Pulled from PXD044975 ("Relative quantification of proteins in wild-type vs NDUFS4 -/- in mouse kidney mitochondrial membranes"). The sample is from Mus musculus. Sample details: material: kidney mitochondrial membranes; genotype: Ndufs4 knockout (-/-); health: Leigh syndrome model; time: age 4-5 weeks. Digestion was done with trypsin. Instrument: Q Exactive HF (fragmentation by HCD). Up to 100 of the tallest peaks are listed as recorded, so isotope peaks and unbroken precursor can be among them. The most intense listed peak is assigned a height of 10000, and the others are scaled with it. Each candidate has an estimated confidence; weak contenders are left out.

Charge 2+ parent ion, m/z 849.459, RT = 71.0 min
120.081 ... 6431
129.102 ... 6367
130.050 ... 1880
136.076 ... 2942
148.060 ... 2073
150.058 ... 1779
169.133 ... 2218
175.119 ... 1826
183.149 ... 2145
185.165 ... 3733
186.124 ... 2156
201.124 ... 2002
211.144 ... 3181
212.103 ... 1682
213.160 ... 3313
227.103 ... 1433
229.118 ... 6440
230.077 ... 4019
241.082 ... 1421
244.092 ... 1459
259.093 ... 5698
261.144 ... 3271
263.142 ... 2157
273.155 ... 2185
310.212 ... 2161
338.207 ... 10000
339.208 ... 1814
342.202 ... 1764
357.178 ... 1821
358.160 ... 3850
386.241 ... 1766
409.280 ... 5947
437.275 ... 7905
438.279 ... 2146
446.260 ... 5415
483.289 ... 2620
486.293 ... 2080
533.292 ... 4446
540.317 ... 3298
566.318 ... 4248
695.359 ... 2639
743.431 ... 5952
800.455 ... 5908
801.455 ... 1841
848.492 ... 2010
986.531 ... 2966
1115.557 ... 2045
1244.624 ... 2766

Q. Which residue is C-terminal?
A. E, glutamate.

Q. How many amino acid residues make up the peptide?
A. 15 residues.

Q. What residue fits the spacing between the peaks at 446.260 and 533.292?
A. That is a gap of 87.032, so it matches serine (S) (residue mass 87.032).

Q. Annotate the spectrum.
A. 148.060 = y1, 261.144 = y2, 446.260 = y4, 533.292 = y5, 743.431 = y7, 800.455 = y8, 986.531 = y9, 1244.624 = y11, 130.050 = y1-H2O, 338.207 = b3-NH3, 437.275 = b4-NH3, 566.318 = b5-NH3, 695.359 = b6-NH3, 183.149 = int(PL-CO), 185.165 = int(LV-CO), 186.124 = int(GK), 201.124 = int(LS), 211.144 = int(PL), 213.160 = int(LV), 229.118 = int(VE), 241.082 = int(EE-H2O), 259.093 = int(EE), 273.155 = int(SGK), 342.202 = int(LVE), 358.160 = int(VEE), 386.241 = int(LSGK), 483.289 = int(PLSGK), 339.208 = b3-NH3 M+1, 438.279 = b4-NH3 M+1, 801.455 = y8 M+1

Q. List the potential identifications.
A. QLLVEEWGPLSGKLE
Reliability: 0.99

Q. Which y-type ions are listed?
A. y1, y2, y4, y5, y7, y8, y9 and y11.